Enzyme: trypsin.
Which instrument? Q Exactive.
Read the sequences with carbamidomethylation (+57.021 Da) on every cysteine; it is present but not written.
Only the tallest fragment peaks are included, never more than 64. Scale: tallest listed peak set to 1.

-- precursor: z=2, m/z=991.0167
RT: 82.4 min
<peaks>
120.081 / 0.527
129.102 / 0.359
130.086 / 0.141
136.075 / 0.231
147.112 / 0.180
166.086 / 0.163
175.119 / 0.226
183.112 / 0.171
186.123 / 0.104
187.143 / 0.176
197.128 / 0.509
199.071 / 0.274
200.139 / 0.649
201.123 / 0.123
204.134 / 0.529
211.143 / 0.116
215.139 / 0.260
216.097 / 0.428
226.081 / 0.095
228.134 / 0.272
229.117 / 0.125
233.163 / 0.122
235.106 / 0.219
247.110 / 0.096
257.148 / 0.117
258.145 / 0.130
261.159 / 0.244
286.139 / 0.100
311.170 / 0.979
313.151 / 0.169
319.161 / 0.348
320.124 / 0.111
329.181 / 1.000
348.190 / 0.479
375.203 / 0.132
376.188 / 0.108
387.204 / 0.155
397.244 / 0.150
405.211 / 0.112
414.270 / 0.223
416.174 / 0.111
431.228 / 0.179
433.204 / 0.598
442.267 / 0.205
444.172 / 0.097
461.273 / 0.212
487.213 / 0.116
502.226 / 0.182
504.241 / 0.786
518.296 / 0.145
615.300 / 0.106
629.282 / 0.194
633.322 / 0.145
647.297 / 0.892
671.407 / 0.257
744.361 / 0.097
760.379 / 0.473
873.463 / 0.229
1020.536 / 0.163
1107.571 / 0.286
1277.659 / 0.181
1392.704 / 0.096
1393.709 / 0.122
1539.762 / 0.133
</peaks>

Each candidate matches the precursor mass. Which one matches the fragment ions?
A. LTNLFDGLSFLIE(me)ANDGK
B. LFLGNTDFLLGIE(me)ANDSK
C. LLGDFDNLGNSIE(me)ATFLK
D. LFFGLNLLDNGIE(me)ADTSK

Answer: A (LTNLFDGLSFLIE(me)ANDGK).

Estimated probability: 0.90
Fragment assignments: y1 = 147.112, y2 = 204.134, y3 = 319.161, y4 = 433.204, y5 = 504.241, y6 = 647.297, y7 = 760.379, y8 = 873.463, y9 = 1020.536, y10 = 1107.571, y12 = 1277.659, y13 = 1392.704, y14 = 1539.762, b2 = 215.139, b3 = 329.181, b4 = 442.267, y1-H2O = 129.102, y1-NH3 = 130.086, y2-H2O = 186.123, y4-NH3 = 416.174, y5-NH3 = 487.213, y6-H2O = 629.282, b2-H2O = 197.128, b3-H2O = 311.170, b7-NH3 = 744.361, a2 = 187.143, a4 = 414.270, int LS-H2O = 183.112, int NL-CO = 200.139, int LS = 201.123, int TN = 216.097, int NL = 228.134, int LF-CO = 233.163, int SF = 235.106, int IE(me) = 257.148, int GLS = 258.145, int LF = 261.159, int DGL = 286.139, int FDG = 320.124, int LSF = 348.190, int NLF = 375.203, int LFD = 376.188, int GLSF = 405.211, int E(me)AND = 444.172, int LSFL = 461.273, immonium F = 120.081, y13+i = 1393.709